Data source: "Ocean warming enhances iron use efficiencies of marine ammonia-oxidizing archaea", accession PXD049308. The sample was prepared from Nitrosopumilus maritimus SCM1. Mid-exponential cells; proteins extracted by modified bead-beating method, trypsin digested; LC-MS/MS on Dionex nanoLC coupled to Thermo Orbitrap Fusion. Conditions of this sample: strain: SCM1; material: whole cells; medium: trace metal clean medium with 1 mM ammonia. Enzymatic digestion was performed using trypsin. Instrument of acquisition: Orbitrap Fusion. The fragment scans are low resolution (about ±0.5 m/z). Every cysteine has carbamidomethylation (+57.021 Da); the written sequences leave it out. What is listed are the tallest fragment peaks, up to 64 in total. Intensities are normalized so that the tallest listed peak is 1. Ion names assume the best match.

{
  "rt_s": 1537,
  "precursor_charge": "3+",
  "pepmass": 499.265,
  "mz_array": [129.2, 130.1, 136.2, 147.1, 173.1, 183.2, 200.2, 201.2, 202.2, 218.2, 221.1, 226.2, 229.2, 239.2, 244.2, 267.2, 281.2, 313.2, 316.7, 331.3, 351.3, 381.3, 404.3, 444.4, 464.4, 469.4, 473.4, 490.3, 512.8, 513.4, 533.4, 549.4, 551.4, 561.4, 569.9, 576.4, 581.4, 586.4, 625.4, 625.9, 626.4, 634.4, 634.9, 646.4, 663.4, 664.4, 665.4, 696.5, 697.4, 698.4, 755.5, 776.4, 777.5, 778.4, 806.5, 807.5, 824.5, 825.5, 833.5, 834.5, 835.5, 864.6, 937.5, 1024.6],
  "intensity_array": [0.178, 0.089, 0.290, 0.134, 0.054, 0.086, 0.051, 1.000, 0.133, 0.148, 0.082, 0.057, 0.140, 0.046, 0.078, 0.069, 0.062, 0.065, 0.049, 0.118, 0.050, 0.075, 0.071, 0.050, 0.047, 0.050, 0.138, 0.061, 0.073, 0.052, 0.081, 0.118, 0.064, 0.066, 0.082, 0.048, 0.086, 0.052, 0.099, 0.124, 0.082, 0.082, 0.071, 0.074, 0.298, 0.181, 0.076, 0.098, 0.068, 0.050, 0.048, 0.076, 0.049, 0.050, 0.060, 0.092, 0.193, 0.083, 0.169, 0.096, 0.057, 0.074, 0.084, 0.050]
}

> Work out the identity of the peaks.
- 129.2: y(1)-H2O
- 147.1: y(1)
- 200.2: y(2)-H2O
- 201.2: a(2)
- 218.2: y(2)
- 229.2: b(2)
- 331.3: y(3)
- 444.4: y(4)
- 469.4: y(8)²⁺
- 512.8: y(9)²⁺
- 569.9: y(10)²⁺
- 581.4: y(5)
- 625.4: y(11)-H2O²⁺
- 634.4: y(11)²⁺
- 696.5: y(6)
- 806.5: y(7)-H2O
- 807.5: y(7)-NH3
- 824.5: y(7)
- 825.5: y(7) 13C
- 937.5: y(8)
- 1024.6: y(9)

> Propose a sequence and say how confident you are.
DLENSIQDHIIAK [very strong]

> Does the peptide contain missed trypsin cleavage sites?
No, none.

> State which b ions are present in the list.
b2.

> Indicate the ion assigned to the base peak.
The signal at m/z 201.2 corresponds to a(2), namely the first 2 residues (DL), charge 1+, minus CO.

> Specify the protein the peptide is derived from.
PEBP family protein (Nmar_0074, A9A113), residues 127 to 139.